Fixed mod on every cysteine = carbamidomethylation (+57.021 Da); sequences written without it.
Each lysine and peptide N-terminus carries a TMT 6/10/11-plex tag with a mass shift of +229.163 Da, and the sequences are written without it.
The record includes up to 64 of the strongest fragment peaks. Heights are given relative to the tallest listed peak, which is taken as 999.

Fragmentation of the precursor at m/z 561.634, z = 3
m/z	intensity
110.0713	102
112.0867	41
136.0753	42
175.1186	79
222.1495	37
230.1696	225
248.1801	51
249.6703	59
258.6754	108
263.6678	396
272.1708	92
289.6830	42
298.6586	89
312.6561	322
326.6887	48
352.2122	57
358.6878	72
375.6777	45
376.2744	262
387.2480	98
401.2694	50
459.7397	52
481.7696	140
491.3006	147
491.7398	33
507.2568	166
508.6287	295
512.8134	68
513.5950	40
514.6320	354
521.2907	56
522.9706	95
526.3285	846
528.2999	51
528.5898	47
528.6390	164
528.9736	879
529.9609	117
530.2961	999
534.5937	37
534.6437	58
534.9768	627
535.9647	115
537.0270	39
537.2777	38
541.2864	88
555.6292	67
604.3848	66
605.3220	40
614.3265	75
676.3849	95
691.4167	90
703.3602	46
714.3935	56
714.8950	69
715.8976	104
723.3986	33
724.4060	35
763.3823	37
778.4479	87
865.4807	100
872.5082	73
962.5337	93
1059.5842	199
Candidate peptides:
* GRT(+79.97)PPSSSLDK, very strong
Mods: phosphorylation on T3
Matched intensity: 55%
Cleavages seen: 9 of 10
Protein: NF-kappa-B-repressing factor (nkrf, A0A0R4IUL8)
Order taken from the database: G1-R2
Identified fragments:
- y8++, 530.2961
- p-H3PO4+++, 528.9736
- b3-H3PO4+, 526.3285
- b3-H3PO4++, 263.6678
- b3++, 312.6561
- y1+, 376.2744
- cleaved tag, 230.1696
- y8+, 1059.5842
- y2+, 491.3006
- y7++, 481.7696
- y6+, 865.4807
- y7+, 962.5337
- y4+, 691.4167
- y5+, 778.4479
- p-H2O+++, 555.6292
- y3+, 604.3848
- y8-H2O++, 521.2907
- immonium R-NH3, 112.0867
- b10-H3PO4++, 605.3220
- b2++, 222.1495

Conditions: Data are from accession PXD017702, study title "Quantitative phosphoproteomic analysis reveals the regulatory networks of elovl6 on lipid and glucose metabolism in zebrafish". The sample derives from Danio rerio. Liver lysis in 8 M urea, trypsin digestion, TMT labelling and pooling, high-pH reverse-phase fractionation into 6 fractions, IMAC phosphopeptide enrichment; nanoLC (EASY-nLC 1000) Q Exactive Plus DDA, HCD. The sample: material: liver; extract: IMAC phosphopeptide enrichment; tmt mix: wild type and elovl6 knockout livers. The proteins were cleaved with trypsin. Instrument: Q Exactive Plus (fragmentation by HCD).